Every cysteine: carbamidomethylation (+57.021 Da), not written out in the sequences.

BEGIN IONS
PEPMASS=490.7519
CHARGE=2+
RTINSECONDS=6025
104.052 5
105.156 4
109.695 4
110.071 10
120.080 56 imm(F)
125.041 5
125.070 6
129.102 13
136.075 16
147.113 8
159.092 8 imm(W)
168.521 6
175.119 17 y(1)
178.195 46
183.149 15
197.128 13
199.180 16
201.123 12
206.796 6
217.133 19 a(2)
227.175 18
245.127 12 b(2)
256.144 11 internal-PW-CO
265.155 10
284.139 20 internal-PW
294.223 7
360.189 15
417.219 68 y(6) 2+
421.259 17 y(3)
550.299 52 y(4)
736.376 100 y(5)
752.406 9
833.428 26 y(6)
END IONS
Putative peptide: FPWEFVR, secure
Monoisotopic mass: 979.4916 Da
Matched intensity: 62%
Cleavages seen: 5 of 6
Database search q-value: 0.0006
Source protein: ATPase family gene 2 protein homolog B (AFG2B, Q9BVQ7)
Precursor neutral mass: 979.489 Da

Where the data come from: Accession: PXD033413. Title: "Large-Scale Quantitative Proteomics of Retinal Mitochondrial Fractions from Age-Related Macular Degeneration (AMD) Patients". The analysed material came from Homo sapiens. Sample conditions: material: retinal pigment epithelium, organelle-enriched fraction; clinical group: no AMD (Minnesota Grading System stage 1). Peptides were produced with trypsin as the protease. Instrument of acquisition: Orbitrap Fusion Lumos.